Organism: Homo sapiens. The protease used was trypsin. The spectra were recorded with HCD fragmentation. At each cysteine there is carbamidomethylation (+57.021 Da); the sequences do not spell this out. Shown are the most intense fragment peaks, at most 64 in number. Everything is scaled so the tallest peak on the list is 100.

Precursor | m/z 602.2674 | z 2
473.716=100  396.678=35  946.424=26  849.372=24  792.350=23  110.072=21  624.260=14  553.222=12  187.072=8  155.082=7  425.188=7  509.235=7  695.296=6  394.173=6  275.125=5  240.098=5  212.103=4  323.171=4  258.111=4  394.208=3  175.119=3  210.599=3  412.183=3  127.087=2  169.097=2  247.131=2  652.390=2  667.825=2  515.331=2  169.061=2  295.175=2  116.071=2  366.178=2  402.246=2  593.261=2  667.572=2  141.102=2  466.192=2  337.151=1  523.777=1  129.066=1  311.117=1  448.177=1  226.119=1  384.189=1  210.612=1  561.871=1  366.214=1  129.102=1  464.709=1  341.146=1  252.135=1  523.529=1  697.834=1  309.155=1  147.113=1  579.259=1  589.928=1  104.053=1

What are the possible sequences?
EGAPGPAASCMR (confidence 0.99)

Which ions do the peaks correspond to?
104.053 = M immonium, 127.087 = int(PG-CO), 129.066 = int(GA), 141.102 = int(AP-CO), 155.082 = int(PG), 169.061 = b2-H2O, 169.097 = int(AP), 175.119 = y1, 187.072 = b2, 226.119 = int(GAP), 240.098 = b3-H2O, 252.135 = int(PGP), 258.111 = b3, 323.171 = int(APGP), 337.151 = b4-H2O, 384.189 = a5, 394.173 = b5-H2O, 394.208 = int(PGPAA), 396.678 = y7 2+, 412.183 = b5, 425.188 = y8 2+, 448.177 = y3-H2O, 464.709 = y9-H2O 2+, 466.192 = y3, 473.716 = y9 2+, 509.235 = b6, 553.222 = y4, 593.261 = precursor-H2O 2+, 624.260 = y5, 695.296 = y6, 792.350 = y7, 849.372 = y8, 946.424 = y9

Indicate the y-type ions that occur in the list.
y1, y3, y4, y5, y6, y7, y8 and y9.

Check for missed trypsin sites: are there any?
Zero.

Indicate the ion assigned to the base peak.
m/z 473.716 is labelled y9 2+, which refers to the last 9 residues (PGPAASCMR), charge 2+.

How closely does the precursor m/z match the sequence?
Error in ppm: +2.5 (calculated m/z 602.2659).